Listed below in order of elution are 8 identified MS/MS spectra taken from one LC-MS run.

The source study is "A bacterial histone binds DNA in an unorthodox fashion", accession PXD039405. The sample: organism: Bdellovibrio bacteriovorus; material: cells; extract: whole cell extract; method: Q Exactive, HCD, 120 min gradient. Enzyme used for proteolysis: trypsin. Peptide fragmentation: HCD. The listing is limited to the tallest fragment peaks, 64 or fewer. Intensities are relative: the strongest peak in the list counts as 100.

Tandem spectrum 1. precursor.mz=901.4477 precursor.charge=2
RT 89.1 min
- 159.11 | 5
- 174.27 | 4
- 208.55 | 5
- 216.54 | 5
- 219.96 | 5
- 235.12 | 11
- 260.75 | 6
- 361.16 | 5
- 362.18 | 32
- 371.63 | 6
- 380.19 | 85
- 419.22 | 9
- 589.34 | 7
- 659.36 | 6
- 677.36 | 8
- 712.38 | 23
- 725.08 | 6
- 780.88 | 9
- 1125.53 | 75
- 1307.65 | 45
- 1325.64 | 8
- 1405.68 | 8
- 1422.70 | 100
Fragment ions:
y5: 712.38
y9: 1125.53
y11: 1325.64
y12: 1422.70
b3: 380.19
b6: 677.36
y12-NH3: 1405.68
b3-H2O: 362.18
b6-H2O: 659.36
internal HP: 235.12
Possible sequences:
1. ELHPTVPNSDYVQFR (0.90)
Mods: none
Elemental formula: C81H120N22O25
Precursor mass error: +0.7 ppm
From protein: Outer membrane protein assembly factor BamD (B9G79_17660, A0A1Z3NCS8)
Taxon: Bdellovibrio bacteriovorus

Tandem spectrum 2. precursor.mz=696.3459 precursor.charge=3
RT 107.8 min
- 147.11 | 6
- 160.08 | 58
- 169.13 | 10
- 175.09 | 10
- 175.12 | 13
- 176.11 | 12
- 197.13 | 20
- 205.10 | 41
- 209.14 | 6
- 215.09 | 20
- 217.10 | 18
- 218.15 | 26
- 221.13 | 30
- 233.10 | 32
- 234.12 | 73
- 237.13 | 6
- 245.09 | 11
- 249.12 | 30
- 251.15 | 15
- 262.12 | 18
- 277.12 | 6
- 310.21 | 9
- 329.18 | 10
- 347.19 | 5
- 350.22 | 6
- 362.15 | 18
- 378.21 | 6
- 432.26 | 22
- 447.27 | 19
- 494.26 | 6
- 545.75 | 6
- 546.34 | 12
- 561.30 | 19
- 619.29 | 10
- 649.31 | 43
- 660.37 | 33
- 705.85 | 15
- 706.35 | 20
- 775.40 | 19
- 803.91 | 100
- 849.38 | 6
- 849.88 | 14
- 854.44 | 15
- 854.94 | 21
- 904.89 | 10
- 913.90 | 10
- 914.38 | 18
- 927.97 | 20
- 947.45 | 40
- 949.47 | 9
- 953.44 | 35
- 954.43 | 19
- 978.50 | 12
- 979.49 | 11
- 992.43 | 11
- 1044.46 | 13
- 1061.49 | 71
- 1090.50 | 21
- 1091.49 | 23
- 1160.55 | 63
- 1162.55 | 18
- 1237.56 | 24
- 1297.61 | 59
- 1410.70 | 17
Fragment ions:
y1: 175.12
y4: 432.26
y5: 561.30
y6: 660.37
y7: 775.40
y9: 947.45
y10: 1061.49
y11: 1160.55
y12: 1297.61
y12²⁺: 649.31
y13: 1410.70
y13²⁺: 705.85
y15²⁺: 803.91
y16²⁺: 854.44
y17²⁺: 927.97
y18²⁺: 978.50
b2: 233.10
y10-NH3: 1044.46
b2-H2O: 215.09
b3-H2O: 362.15
a2: 205.10
internal PV-CO: 169.13
internal PV: 197.13
internal HV-CO: 209.14
internal TF-CO: 221.13
internal HV: 237.13
internal TF: 249.12
internal LH: 251.15
internal PVL: 310.21
internal VLH: 350.22
internal PVLH: 447.27
internal PVLHV: 546.34
y13²⁺+i: 706.35
y16²⁺+i: 854.94
Possible sequences:
1. MTFTPVLHVNGDDVESAVR (0.99)
Mods: none
Elemental formula: C90H143N25O30S
Precursor mass error: +0.3 ppm
Likely interfering peptide: NFENC[+57.0215]SVFHGSEWFEAK (3+), giving y1 147.11, y2 218.15, b2 262.12, y3 347.19, y4 494.26, y8 953.44, y9 1090.50, y10 1237.56

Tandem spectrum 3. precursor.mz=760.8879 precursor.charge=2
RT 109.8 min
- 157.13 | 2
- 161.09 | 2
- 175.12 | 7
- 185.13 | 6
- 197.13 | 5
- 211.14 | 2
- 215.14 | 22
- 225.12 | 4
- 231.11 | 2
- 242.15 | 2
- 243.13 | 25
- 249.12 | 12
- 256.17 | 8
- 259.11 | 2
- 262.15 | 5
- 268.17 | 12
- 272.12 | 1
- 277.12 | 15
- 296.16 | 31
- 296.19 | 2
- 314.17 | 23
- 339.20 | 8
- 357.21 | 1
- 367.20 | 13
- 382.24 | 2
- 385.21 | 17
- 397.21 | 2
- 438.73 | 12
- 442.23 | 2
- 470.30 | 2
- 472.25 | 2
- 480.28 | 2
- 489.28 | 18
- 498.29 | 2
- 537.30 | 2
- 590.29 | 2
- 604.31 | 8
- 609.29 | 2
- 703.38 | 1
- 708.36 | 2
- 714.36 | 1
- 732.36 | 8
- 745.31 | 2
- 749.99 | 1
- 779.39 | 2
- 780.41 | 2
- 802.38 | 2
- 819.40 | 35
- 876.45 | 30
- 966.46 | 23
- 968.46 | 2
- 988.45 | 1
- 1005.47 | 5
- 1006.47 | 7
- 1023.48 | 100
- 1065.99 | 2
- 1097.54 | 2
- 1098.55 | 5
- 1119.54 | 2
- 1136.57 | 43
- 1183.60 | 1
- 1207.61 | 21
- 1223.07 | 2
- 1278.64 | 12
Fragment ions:
y1: 175.12
y2: 262.15
y4: 489.28
y5: 604.31
y6: 732.36
y7: 819.40
y8: 966.46
y9: 1023.48
y10: 1136.57
y11: 1207.61
y12: 1278.64
b2: 243.13
b3: 314.17
b4: 385.21
b5: 498.29
y4-NH3: 472.25
y9-H2O: 1005.47
y9-NH3: 1006.47
y10-NH3: 1119.54
b2-H2O: 225.12
b3-H2O: 296.16
b4-H2O: 367.20
b5-H2O: 480.28
b6-H2O: 537.30
a2: 215.14
a4: 357.21
a5: 470.30
internal LA-CO: 157.13
internal LA: 185.13
internal ALG: 242.15
internal LAA: 256.17
Possible sequences:
1. ELAALGFSQDNLSR (0.99)
Mods: none
Elemental formula: C65H105N19O23
Precursor mass error: -1.2 ppm
From protein: protein-secreting ATPase (Bd1596, Q6MMN0)
Taxon: Bdellovibrio bacteriovorus

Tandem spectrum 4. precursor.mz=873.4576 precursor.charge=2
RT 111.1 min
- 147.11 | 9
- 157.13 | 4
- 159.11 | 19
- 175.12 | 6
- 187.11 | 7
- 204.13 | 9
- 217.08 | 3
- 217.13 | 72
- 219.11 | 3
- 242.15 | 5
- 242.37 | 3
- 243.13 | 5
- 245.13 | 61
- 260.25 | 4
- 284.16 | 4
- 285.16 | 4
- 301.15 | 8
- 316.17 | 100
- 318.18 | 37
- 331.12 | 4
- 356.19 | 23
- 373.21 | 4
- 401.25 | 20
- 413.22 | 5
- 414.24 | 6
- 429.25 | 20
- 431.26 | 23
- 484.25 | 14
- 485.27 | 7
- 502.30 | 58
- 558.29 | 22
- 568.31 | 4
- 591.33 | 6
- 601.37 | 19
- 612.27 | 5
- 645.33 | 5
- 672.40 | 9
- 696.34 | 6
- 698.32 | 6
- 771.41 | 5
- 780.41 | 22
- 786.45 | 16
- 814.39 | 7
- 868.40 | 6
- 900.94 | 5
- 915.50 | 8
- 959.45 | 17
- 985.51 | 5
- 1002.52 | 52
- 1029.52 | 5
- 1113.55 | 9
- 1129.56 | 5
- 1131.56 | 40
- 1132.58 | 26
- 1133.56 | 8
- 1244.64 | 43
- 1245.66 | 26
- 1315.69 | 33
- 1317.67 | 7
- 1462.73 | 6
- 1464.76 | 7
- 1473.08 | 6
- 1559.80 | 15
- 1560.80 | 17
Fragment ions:
y1: 147.11
y2: 204.13
y3: 318.18
y4: 431.26
y5: 502.30
y6: 601.37
y7: 672.40
y8: 786.45
y9: 915.50
y10: 1002.52
y11: 1131.56
y12: 1244.64
y13: 1315.69
y14: 1462.73
y15: 1559.80
y15²⁺: 780.41
b2: 187.11
b3: 284.16
y3-NH3: 301.15
y4-NH3: 414.24
y5-NH3: 485.27
y10-NH3: 985.51
y11-H2O: 1113.55
y15-H2O²⁺: 771.41
b4-H2O: 413.22
b5-H2O: 484.25
a2: 159.11
internal PF-CO: 217.13
internal FA: 219.11
internal AVA: 242.15
internal LE: 243.13
internal PF: 245.13
internal NAV: 285.16
internal PFA: 316.17
internal SEN: 331.12
internal NAVA: 356.19
internal PFAL: 429.25
internal PFALE: 558.29
internal PFALES: 645.33
y15+i: 1560.80
Possible sequences:
1. SVPFALESENAVALNGK (0.99)
Mods: none
Elemental formula: C77H124N20O26
Precursor mass error: +0.6 ppm
From protein: Cell wall surface anchor family protein (B9G79_04875, A0A1Z3N669)
Taxon: Bdellovibrio bacteriovorus

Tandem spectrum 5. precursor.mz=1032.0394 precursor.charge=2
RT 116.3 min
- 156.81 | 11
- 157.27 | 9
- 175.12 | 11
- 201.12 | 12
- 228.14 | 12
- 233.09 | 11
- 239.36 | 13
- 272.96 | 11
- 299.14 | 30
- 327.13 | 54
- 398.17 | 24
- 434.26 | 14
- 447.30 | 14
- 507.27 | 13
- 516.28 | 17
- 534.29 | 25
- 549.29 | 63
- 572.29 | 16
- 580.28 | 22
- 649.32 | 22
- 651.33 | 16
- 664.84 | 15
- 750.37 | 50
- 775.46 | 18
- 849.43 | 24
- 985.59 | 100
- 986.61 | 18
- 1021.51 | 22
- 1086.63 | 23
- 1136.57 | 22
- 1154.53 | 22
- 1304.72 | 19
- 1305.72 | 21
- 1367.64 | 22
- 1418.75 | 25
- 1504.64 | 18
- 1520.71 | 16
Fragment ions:
y4: 434.26
y5: 549.29
y7: 775.46
y9: 985.59
y10: 1086.63
y12: 1304.72
y13: 1418.75
y12+i: 1305.72
Possible sequences:
1. LGNGTTTNSMTPILIDSSIK (0.90)
Mods: none
Elemental formula: C87H151N23O32S
Precursor mass error: +1.3 ppm
From protein: Uncharacterized protein (B9G79_06090, A0A1Z3N6U2)
Taxon: Bdellovibrio bacteriovorus

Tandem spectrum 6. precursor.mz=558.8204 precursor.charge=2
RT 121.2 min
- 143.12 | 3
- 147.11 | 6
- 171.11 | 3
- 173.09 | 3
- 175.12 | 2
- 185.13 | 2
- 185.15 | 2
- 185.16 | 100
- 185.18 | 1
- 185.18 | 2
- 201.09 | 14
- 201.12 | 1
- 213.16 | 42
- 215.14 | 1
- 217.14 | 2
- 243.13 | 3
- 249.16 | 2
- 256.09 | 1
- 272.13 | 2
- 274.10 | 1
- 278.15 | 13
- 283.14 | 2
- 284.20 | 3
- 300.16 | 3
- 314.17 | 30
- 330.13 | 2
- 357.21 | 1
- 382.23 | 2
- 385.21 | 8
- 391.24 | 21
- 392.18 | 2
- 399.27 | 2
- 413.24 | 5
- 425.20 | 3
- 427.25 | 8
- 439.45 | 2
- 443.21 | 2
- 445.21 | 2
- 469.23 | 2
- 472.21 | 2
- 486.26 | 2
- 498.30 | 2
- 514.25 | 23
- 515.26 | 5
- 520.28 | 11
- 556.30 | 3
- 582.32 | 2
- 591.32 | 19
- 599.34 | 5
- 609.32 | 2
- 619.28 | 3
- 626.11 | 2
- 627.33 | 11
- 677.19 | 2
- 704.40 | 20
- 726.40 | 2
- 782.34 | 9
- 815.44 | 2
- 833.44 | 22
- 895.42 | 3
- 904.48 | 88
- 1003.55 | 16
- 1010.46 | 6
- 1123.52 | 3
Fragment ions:
y1: 147.11
y2: 278.15
y3: 391.24
y4: 520.28
y5: 591.32
y6: 704.40
y7: 833.44
y8: 904.48
y9: 1003.55
b2: 213.16
b3: 284.20
b4: 413.24
b7: 726.40
y7-H2O: 815.44
a2: 185.16
internal AE-CO: 173.09
internal LA: 185.13
internal AE: 201.09
internal EL-CO: 215.14
internal EL: 243.13
internal VAE: 300.16
internal AEL: 314.17
internal AELA: 385.21
internal LAEL: 427.25
internal ELAE: 443.21
internal AELM: 445.21
Possible sequences:
1. IVAELAELMK (0.99)
Mods: none
Elemental formula: C50H89N11O15S
Precursor mass error: +0.2 ppm
From protein: DNA gyrase subunit A (gyrA, Q6MRR7)
Taxon: Bdellovibrio bacteriovorus
Likely interfering peptide: IGTDYLDIYFC[+57.0215]HR (3+), giving b2 171.11, y1 175.12, y3 472.21, y4 619.28, y5 782.34, y6 895.42, y7 1010.46

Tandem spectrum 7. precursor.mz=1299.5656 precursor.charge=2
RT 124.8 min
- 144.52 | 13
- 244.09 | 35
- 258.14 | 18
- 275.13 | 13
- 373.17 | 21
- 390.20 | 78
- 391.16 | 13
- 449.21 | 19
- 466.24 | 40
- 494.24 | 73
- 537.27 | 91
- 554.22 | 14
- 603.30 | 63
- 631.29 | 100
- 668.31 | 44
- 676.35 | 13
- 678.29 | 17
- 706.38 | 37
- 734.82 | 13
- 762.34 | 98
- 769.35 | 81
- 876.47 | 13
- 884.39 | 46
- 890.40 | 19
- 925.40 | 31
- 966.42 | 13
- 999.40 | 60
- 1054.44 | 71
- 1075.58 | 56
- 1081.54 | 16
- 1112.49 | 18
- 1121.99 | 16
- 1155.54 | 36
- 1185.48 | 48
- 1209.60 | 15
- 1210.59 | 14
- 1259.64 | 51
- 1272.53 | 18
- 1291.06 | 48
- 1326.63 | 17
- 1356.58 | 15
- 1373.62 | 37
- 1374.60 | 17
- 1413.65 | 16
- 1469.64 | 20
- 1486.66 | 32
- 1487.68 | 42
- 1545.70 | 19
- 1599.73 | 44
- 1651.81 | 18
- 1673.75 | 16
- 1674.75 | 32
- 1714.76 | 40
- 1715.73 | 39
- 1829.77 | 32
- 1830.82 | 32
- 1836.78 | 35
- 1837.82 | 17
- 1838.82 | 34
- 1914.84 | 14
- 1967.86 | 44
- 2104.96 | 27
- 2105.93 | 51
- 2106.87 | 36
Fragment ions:
y3: 390.20
y4: 537.27
y5: 668.31
y6: 769.35
y7: 884.39
y8: 999.40
y9: 1112.49
y11: 1326.63
y12: 1413.65
y14: 1673.75
y15: 1836.78
y16: 1967.86
b3: 244.09
b5: 494.24
b6: 631.29
b7: 762.34
b8: 925.40
b9: 1054.44
b10: 1185.48
b11: 1272.53
b13: 1486.66
b14: 1599.73
b15: 1714.76
b16: 1829.77
y2-H2O: 258.14
y3-NH3: 373.17
b12-H2O²⁺: 678.29
b13-H2O²⁺: 734.82
a5: 466.24
a6: 603.30
precursor-NH3²⁺: 1291.06
internal HH: 275.13
internal FNE: 391.16
y14+i: 1674.75
Possible sequences:
1. DAGIHHMYEMSTLIDDTMFNEK (0.99)
Mods: none
Elemental formula: C111H168N28O38S3
Precursor mass error: -2.7 ppm
From protein: Citrate synthase (B9G79_15575, A0A1Z3NBN3)
Taxon: Bdellovibrio bacteriovorus

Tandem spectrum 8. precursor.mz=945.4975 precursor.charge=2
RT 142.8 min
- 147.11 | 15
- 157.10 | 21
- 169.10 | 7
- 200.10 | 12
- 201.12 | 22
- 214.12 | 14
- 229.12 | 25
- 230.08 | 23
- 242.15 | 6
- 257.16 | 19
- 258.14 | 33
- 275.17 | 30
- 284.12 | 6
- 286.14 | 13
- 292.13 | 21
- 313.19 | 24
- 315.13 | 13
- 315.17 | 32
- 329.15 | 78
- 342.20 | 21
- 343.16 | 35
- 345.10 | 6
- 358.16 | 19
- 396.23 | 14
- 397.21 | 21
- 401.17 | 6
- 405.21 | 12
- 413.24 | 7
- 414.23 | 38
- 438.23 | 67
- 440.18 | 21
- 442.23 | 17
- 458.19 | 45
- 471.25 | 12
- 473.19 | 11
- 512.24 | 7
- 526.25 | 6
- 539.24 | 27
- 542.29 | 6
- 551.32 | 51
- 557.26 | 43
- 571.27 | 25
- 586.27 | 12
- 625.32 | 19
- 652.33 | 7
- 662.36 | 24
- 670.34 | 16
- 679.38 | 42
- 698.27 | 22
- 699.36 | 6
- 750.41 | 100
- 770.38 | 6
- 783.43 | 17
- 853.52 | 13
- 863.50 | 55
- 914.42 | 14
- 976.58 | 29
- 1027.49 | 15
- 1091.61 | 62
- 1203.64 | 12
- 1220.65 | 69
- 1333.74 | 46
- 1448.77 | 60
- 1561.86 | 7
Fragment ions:
y1: 147.11
y2: 275.17
y3: 438.23
y4: 551.32
y5: 679.38
y6: 750.41
y7: 863.50
y8: 976.58
y9: 1091.61
y10: 1220.65
y11: 1333.74
y12: 1448.77
b2: 157.10
b3: 214.12
b4: 329.15
b5: 442.23
b6: 557.26
b7: 670.34
b9: 914.42
b10: 1027.49
y2-H2O: 257.16
y2-NH3: 258.14
y5-NH3: 662.36
y10-NH3: 1203.64
b6-H2O: 539.24
b7-H2O: 652.33
a5: 414.23
internal AQ: 200.10
internal DL-CO: 201.12
internal DL: 229.12
internal GGD: 230.08
internal QL: 242.15
internal GDL: 286.14
internal YQ: 292.13
internal LAQ: 313.19
internal LDL: 342.20
internal GGDL: 343.16
internal DLE: 358.16
internal GDLD: 401.17
internal QLY: 405.21
internal DLLA: 413.24
internal LDLE: 471.25
internal DLED: 473.19
Possible sequences:
1. VGGDLDLEDLLAQLYQK (0.99)
Mods: none
Elemental formula: C84H136N20O29
Precursor mass error: +1.2 ppm
From protein: Riboflavin biosynthesis protein RibD (ribD, Q6MHJ9)
Taxon: Bdellovibrio bacteriovorus